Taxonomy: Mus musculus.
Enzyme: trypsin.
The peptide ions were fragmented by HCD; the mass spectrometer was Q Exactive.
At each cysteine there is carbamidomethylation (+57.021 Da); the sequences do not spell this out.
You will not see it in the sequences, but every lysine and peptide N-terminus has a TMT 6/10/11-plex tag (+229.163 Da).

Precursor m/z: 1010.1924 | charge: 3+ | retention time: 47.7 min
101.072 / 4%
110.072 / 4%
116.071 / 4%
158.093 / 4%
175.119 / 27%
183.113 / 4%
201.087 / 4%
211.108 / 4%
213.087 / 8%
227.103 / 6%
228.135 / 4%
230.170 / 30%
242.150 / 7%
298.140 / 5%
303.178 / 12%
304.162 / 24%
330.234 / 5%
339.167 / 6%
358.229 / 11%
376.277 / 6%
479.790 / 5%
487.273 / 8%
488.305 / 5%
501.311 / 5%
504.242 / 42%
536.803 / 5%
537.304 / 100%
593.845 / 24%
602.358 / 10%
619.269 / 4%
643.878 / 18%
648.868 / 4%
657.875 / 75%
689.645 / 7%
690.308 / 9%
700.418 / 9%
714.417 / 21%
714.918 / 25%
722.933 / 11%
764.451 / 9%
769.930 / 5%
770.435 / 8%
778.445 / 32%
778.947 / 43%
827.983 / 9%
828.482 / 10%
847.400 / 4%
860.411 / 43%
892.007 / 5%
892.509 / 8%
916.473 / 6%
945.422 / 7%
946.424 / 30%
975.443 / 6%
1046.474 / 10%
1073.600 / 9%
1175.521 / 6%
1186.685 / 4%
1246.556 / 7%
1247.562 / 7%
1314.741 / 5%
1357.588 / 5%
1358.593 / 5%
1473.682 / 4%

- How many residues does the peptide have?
  Residues: 23.

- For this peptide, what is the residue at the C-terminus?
  Arginine (R).

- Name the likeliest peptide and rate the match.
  {"QEKNDLQLQVQAEADGLADAEER": 0.99}

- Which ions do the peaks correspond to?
  imm Q 101.072, y1-NH3+ 158.093, y1+ 175.119, int(AE) 201.087, int(QV) 228.135, intact tag 230.170, int(LQ) 242.150, y2+ 304.162, a1+ 330.234, b1+ 358.229, b4++ 479.790, b2+ 487.273, y4+ 504.242, b5++ 537.304, b6++ 593.845, y5+ 619.269, b7-H2O++ 648.868, b7++ 657.875, y6+ 690.308, int(KNDL) 700.418, b8++ 714.417, b8++ M+1 714.918, b9-NH3++ 769.930, b9-NH3++ M+1 770.435, b9++ 778.445, b9++ M+1 778.947, b10++ 827.983, b10++ M+1 828.482, y8+ 860.411, b11++ 892.007, b11++ M+1 892.509, y9+ 975.443, y10+ 1046.474, b5+ 1073.600, y11+ 1175.521, b6+ 1186.685, y12+ 1246.556, y12+ M+1 1247.562, b7+ 1314.741, y13-NH3+ 1357.588, y13-NH3+ M+1 1358.593, y14+ 1473.682

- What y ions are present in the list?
  y1, y2, y4, y5, y6, y8, y9, y10, y11, y12 and y14.

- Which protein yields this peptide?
  Myosin-4 (Myh4, Q5SX39), residues 886 to 908.

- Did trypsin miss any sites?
  missed=1; after K3.